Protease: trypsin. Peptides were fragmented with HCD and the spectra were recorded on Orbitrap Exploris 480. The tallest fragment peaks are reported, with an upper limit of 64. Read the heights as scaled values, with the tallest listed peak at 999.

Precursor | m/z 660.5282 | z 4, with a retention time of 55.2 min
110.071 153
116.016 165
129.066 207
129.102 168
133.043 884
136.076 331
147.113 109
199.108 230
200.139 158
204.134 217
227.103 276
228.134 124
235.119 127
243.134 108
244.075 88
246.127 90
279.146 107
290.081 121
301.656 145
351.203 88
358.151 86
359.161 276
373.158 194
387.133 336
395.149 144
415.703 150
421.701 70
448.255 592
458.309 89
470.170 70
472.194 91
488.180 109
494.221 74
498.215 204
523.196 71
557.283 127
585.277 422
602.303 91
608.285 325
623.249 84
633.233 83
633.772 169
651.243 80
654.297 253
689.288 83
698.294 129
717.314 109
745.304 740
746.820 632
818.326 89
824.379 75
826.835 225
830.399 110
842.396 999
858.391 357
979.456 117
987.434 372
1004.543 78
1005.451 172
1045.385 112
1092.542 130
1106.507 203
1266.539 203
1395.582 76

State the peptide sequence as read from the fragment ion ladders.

Precursor record: m/z 660.5282 | charge 4+ | neutral mass 2638.084 Da.

We read the y series from the C-terminus, starting from water plus a proton (19.018):
y1 147.113: +128.095 = K
y2 204.134: +57.021 = G
y3 351.203: +147.069 = F
y4 448.255: +97.052 = P
y5 608.285: +160.030 = C(+57.02)
y7 842.396: +234.111 = possibly A + Y, or F + S, or H + P (order not shown)
y8 1005.451: +163.055 = Y
y9 1106.507: +101.056 = T
y10 1266.539: +160.032 = C(+57.02)
y11 1395.582: +129.043 = E
End of the y ladder to MH+: 1243.51 = a stretch that the mass alone does not identify

b series, reading in from the N-terminus, initial value a proton (1.007):
b 358.151: +357.144 = a stretch that the mass alone does not identify
b 472.194: +114.043 = possibly N, or G + G
b 585.277: +113.083 = L/I
b 745.304: +160.027 = C(+57.02)
b 858.391: +113.087 = L/I
b 987.434: +129.043 = E

The complement of y 1395.582 lies 257.08 from b 987.434: possibly C(+57.02) + P, or E + Q (order not shown)

From these steps alone: <gap 357.144><gap 114.043>LC[Carbamidomethyl]LE<gap 257.08>EC[Carbamidomethyl]TY<gap 234.111>C[Carbamidomethyl]PFGK. L stands for leucine or isoleucine, which have the same mass.

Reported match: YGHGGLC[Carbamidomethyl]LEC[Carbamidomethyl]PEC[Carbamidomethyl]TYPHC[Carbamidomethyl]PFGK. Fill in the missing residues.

357.144 Da is YGH, whose residues add up to 357.144.
114.043 Da is GG, whose residues add up to 114.043.
257.08 Da is C[Carbamidomethyl]P, whose residues add up to 257.083.
234.111 Da is PH, whose residues add up to 234.112.
Total: 2638.086 Da calculated, 2638.084 Da from the precursor.

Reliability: firm
Fragment assignments: 147.113 is y_1, 204.134 is y_2, 351.203 is y_3, 448.255 is y_4, 608.285 is y_5, 842.396 is y_7, 421.701 is y_7^2+, 1005.451 is y_8, 1106.507 is y_9, 1266.539 is y_10, 633.772 is y_10^2+, 1395.582 is y_11, 698.294 is y_11^2+, 746.820 is y_12^2+, 498.215 is y_12^3+, 826.835 is y_13^2+, 358.151 is b_3, 472.194 is b_5, 585.277 is b_6, 745.304 is b_7, 373.158 is b_7^2+, 858.391 is b_8, 987.434 is b_9, 494.221 is b_9^2+, 129.102 is y_1-18, 689.288 is y_11-18^2+, 818.326 is y_13-17^2+, 557.283 is a_6, 717.314 is a_7, 830.399 is a_8, 199.108 is int(PE-28), 227.103 is int(PE), 228.134 is int(GGL), 235.119 is int(PH), 243.134 is int(LE), 290.081 is int(EC[Carbamidomethyl]), 387.133 is int(EC[Carbamidomethyl]P), 395.149 is int(PHC[Carbamidomethyl]), 488.180 is int(PEC[Carbamidomethyl]T), 651.243 is int(PEC[Carbamidomethyl]TY), 110.071 is Imm-H, 133.043 is Imm-C(cam), 136.076 is Imm-Y